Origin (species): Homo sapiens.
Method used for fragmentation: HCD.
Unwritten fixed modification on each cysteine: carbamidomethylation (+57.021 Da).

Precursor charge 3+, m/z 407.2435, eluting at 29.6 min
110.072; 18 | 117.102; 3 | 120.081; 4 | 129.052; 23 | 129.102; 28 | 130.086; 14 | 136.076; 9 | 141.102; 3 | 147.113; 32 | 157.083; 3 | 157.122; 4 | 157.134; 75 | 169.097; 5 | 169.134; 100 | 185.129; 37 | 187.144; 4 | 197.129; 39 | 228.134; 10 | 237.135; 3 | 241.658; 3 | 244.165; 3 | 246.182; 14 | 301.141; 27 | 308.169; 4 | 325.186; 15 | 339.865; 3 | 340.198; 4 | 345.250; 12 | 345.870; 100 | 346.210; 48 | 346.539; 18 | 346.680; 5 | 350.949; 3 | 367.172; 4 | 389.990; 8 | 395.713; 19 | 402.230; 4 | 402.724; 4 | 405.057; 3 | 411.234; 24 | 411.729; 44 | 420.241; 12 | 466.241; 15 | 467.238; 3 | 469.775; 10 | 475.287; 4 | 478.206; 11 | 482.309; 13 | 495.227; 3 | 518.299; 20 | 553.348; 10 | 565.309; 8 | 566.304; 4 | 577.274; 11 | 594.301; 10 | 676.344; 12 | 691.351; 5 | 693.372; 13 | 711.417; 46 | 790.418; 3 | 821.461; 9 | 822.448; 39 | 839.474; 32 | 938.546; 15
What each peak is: 110.072 is H immonium; 129.102 is y1-H2O; 130.086 is y1-NH3; 141.102 is AP-CO internal; 147.113 is y1; 157.134 is a2; 169.097 is AP internal; 169.134 is PV-CO internal; 185.129 is b2; 197.129 is PV internal; 228.134 is VQ internal; 237.135 is HV internal; 241.658 is y4++; 246.182 is y2; 325.186 is PVQ internal; 345.250 is y3; 345.870 is y10+++; 367.172 is GTAH internal; 411.234 is y8-H2O++; 411.729 is y8-NH3++; 420.241 is y8++; 469.775 is y9++; 482.309 is y4; 518.299 is y10++; 553.348 is y5; 711.417 is y7; 821.461 is y8-H2O; 822.448 is y8-NH3; 839.474 is y8; 938.546 is y9
Best match: LAPVQGTAHVVK
Confidence in the match: confident
Modifications: none | Monoisotopic mass: 1218.7085 Da | Mass error: +0.2 ppm | Explained intensity: 72% | Bonds covered: 9 of 11 | From protein: Polyhomeotic-like protein 1 (PHC1, P78364) | Order not shown by the fragments: L1-A2, G6-T7